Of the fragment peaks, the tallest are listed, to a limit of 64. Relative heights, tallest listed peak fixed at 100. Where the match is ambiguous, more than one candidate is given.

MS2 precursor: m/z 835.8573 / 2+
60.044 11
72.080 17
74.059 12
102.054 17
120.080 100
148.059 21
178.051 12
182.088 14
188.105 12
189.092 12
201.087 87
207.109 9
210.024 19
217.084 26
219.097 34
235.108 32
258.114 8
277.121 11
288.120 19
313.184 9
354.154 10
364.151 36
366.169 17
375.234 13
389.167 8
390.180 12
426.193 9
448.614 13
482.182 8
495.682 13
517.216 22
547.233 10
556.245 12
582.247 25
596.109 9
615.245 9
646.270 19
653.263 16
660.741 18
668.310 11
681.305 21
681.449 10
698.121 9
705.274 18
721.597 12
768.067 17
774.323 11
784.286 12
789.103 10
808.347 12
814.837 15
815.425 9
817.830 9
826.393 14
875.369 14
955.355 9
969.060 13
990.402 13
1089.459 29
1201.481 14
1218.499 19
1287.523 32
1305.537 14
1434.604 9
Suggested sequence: TDATQEQTDVESFEA
Certainty: near certain
PTMs: none
Elemental formula: C68H103N17O32
Calculated monoisotopic mass: 1669.6955 Da
Error: +2.7 ppm
Explained intensity: 59%
Protein: Catalase-peroxidase (perA, I3R5Q4)
Location: 545-559
Protein's organism: Haloferax mediterranei
Fragment annotation:
60.044,S immonium
72.080,V immonium
74.059,a1
102.054,E immonium
120.080,F immonium
201.087,y2-H2O
217.084,b2
219.097,y2
235.108,internal SF
288.120,b3
364.151,internal ESF
366.169,y3
389.167,b4
517.216,b5
582.247,y5
646.270,b6
681.305,y6
774.323,b7
875.369,b8
990.402,b9
1089.459,b10
1201.481,b11-NH3
1218.499,b11
1287.523,b12-H2O
1305.537,b12
1434.604,b13-H2O

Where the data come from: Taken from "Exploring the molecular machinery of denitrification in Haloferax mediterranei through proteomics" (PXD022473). The biological source of the sample is Haloferax mediterranei ATCC 33500. Recorded for this sample: strain: R-4 (ATCC 33500); material: membrane fraction (detergent micelles); genotype: wild type; treatment: anaerobic with 50 mM nitrate (denitrifying); time: 6 days anaerobic incubation; medium: 20% salt water with 0.5% yeast extract; extract: Triton X-100 solubilised membrane proteins; method: reversed-phase peptide LC, positive ESI QTOF, Auto MS/MS. The protein sample was treated with trypsin for digestion. The spectra were recorded with CID fragmentation.